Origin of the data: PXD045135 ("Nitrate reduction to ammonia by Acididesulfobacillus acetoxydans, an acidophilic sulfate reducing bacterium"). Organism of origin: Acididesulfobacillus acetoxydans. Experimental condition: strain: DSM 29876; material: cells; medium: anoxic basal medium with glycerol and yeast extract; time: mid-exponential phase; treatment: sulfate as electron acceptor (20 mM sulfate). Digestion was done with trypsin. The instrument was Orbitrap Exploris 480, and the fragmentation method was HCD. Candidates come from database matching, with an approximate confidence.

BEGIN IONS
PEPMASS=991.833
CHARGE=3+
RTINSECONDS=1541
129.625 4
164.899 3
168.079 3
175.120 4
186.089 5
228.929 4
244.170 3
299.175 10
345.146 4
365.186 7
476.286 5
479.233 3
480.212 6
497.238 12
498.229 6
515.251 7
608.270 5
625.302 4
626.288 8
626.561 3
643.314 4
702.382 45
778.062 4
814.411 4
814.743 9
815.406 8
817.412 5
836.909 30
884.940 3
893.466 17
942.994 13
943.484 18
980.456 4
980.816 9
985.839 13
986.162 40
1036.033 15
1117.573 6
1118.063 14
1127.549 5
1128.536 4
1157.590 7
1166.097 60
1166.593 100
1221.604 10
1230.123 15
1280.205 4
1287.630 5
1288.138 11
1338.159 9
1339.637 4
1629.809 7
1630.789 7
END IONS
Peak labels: 175.120 (y1 +R); 476.286 (y4 +TTV); 702.382 (y6 +PE); 817.412 (y7 +D); 836.909 (y14²⁺); 893.466 (y15²⁺ +L); 942.994 (y16²⁺ +V); 1036.033 (y17²⁺ +W); 1117.573 (y18²⁺ +Y); 1166.097 (y19²⁺ +P); 1230.123 (y20²⁺ +Q); 1287.630 (y21²⁺ +D); 1338.159 (y22²⁺ +T); 186.089 (b2 +QG); 299.175 (b3 +L); 515.251 (b5 +TD); 643.314 (b6 +Q); 943.484 (b16²⁺); 884.940 (y15-NH3²⁺); 1157.590 (y19-NH3²⁺); 1221.604 (y20-NH3²⁺); 168.079 (b2-H2O); 497.238 (b5-H2O); 498.229 (b5-NH3); 625.302 (b6-H2O); 626.288 (b6-NH3); 1127.549 (b19-H2O²⁺); 985.839 (precursor-H2O³⁺); 986.162 (precursor-NH3³⁺); 1166.593 (y19²⁺ M+1); 1288.138 (y21²⁺ M+1)
Ranked matches:
  QGLTDQPYWVLPNHVHRDDPETTVR	very high, 99%
PTMs: none
Formula: C131H197N39O41
Calculated monoisotopic mass: 2972.4529 Da
Intensity explained: 80%
Bonds covered: 15 of 24
Observed mass: 2972.477 Da